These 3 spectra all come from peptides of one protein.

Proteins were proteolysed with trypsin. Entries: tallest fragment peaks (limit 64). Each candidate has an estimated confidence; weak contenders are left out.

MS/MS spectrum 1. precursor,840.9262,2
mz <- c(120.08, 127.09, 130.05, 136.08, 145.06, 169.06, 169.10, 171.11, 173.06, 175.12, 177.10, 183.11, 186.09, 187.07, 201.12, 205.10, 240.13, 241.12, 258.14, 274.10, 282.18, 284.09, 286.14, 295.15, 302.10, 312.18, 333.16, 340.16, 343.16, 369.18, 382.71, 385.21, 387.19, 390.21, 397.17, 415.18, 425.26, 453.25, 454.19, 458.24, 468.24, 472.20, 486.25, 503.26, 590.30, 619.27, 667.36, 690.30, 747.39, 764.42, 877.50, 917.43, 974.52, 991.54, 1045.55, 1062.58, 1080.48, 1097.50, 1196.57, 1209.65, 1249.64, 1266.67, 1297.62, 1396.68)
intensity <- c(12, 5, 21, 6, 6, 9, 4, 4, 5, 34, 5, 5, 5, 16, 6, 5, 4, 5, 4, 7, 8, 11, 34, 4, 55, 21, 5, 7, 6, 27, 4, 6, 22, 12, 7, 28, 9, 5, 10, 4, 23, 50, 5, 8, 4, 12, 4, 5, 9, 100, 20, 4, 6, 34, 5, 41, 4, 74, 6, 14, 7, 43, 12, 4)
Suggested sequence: (+42.01)-SGDIGFANLPNQIHR, 0.99
Identified fragments: imm(F) (120.08), b(1)+ (130.05), internal-GD-CO (145.06), b(2)-H2O+ (169.06), internal-IG (171.11), internal-GD (173.06), y(1)+ (175.12), internal-GF-CO (177.10), internal-AN (186.09), b(2)+ (187.07), internal-GF (205.10), a(3)+ (274.10), b(3)-H2O+ (284.09), internal-GDI (286.14), y(2)-NH3+ (295.15), b(3)+ (302.10), y(2)+ (312.18), internal-FAN (333.16), internal-PNQ (340.16), internal-GDIG (343.16), a(4)+ (387.19), b(4)-H2O+ (397.17), b(4)+ (415.18), y(3)+ (425.26), internal-LPNQ (453.25), b(5)-H2O+ (454.19), b(5)+ (472.20), internal-PNQIH (590.30), b(6)+ (619.27), y(5)+ (667.36), y(6)-NH3+ (747.39), y(6)+ (764.42), y(7)+ (877.50), b(9)+ (917.43), y(8)-NH3+ (974.52), y(8)+ (991.54), y(9)-NH3+ (1045.55), y(9)+ (1062.58), y(10)+ (1209.65), y(11)-NH3+ (1249.64), y(11)+ (1266.67)

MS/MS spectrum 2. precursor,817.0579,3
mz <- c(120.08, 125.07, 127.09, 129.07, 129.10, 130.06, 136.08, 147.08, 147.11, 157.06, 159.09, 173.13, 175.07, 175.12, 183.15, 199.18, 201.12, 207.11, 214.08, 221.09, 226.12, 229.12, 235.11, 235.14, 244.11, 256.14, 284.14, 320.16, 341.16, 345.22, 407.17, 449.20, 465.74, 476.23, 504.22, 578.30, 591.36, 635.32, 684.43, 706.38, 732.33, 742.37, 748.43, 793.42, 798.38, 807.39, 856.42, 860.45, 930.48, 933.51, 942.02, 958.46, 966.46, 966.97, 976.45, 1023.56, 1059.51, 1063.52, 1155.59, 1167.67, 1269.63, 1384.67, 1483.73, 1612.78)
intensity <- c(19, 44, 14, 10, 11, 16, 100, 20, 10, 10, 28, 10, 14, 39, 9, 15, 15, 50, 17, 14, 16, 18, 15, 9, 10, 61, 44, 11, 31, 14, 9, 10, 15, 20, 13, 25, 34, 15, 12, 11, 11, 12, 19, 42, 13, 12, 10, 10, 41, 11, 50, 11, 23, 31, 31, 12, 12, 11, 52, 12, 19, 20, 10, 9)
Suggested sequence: AYPWGYVEVDNPQHSDFVGLR, 0.99
Identified fragments: imm(F) (120.08), imm(Y) (136.08), imm(W) (159.09), y(1)+ (175.12), internal-VE-CO (201.12), a(2)+ (207.11), internal-GY (221.09), internal-PQ (226.12), internal-VE (229.12), b(2)+ (235.11), internal-WG (244.11), internal-PW-CO (256.14), internal-PW (284.14), internal-GYV (320.16), internal-PWG (341.16), y(3)+ (345.22), internal-WGY (407.17), internal-GYVE (449.20), y(8)++ (465.74), internal-YPWG (504.22), y(10)++ (578.30), y(5)+ (591.36), y(11)++ (635.32), y(6)+ (706.38), y(13)++ (742.37), y(7)+ (793.42), y(14)-NH3++ (798.38), y(15)++ (856.42), y(8)+ (930.48), y(17)++ (966.46), y(17)++ M+1 (966.97), y(18)++ (1059.51), y(10)+ (1155.59), y(11)+ (1269.63), y(12)+ (1384.67), y(13)+ (1483.73), y(14)+ (1612.78)

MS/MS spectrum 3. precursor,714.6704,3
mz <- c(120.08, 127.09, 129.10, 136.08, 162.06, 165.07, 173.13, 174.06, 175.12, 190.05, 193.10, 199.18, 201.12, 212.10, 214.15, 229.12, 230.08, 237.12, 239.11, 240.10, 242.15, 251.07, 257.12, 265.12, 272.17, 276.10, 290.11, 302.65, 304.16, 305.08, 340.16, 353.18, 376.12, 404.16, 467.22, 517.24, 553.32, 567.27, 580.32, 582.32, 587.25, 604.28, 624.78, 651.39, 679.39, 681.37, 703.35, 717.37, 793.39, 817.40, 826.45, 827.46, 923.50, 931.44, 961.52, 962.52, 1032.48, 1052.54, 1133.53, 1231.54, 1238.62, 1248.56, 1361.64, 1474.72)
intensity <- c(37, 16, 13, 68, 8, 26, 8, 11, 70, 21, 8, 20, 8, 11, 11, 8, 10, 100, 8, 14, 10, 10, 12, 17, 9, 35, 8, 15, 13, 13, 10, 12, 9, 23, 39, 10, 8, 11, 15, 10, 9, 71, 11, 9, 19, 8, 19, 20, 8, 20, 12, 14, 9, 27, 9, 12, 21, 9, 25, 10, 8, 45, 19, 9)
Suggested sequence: TYM(+15.99)QQLIDTTNNVHYER, 0.99
Identified fragments: imm(Y) (136.08), y(1)+ (175.12), internal-ID-CO (201.12), internal-QL-CO (214.15), internal-ID (229.12), a(2)+ (237.12), internal-QL (242.15), internal-QQ (257.12), b(2)+ (265.12), internal-M(+15.99)Q (276.10), y(4)++ (302.65), y(2)+ (304.16), internal-M(+15.99)QQ (404.16), y(3)+ (467.22), internal-M(+15.99)QQL (517.24), y(9)++ (567.27), y(4)-NH3+ (587.25), y(4)+ (604.28), y(10)++ (624.78), y(5)+ (703.35), y(13)-NH3++ (793.39), y(6)+ (817.40), y(7)+ (931.44), y(8)+ (1032.48), y(9)+ (1133.53), y(10)-NH3+ (1231.54), y(10)+ (1248.56), y(11)+ (1361.64), y(12)+ (1474.72)

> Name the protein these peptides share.
Septin-type G domain-containing protein (PTSG_07215, F2UEE2, Salpingoeca rosetta).

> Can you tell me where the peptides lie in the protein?
SGDIGFANLPNQIHR (2-16), AYPWGYVEVDNPQHSDFVGLR (244-264), TYMQQLIDTTNNVHYER (270-286).

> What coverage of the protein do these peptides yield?
53 of its 412 residues (13%).